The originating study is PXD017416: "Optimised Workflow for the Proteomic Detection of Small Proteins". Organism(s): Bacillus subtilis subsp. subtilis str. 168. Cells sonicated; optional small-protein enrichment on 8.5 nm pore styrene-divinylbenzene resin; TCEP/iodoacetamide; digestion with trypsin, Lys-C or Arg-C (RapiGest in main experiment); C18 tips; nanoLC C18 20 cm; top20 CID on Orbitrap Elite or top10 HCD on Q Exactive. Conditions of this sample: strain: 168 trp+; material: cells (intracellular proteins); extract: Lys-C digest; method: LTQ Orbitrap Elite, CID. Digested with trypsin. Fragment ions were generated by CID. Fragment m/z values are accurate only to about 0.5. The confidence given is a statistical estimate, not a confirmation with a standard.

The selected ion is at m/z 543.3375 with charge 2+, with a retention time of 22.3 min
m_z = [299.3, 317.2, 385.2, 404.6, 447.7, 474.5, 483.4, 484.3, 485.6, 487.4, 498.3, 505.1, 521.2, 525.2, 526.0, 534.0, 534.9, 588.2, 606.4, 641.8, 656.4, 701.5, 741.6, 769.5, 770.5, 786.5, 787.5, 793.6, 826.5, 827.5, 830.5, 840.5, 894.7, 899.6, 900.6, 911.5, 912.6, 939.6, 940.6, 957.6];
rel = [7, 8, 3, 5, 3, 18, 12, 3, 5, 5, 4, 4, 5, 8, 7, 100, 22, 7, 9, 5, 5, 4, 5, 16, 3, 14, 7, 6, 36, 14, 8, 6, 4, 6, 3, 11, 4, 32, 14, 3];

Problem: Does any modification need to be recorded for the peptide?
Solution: None.

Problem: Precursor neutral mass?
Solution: The expression (m/z − 1.00728) × 2 evaluates to 1084.660 Da.

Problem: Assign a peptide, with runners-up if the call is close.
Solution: VREITGLGLK (99%)

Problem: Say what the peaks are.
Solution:
* 299.3 = y3-H2O
* 317.2 = y3
* 385.2 = b3
* 487.4 = y5
* 498.3 = b4
* 534.0 = precursor-H2O++
* 656.4 = b6
* 701.5 = y7
* 769.5 = b7
* 770.5 = b7 isotope
* 826.5 = b8
* 827.5 = b8 isotope
* 830.5 = y8
* 911.5 = a9
* 939.6 = b9
* 940.6 = b9 isotope

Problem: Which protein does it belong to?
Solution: Large ribosomal subunit protein bL12 (rplL, P02394), residues 75 to 84.

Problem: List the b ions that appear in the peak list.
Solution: b3, b4, b6, b7, b8 and b9.

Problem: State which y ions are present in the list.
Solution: y3, y5, y7 and y8.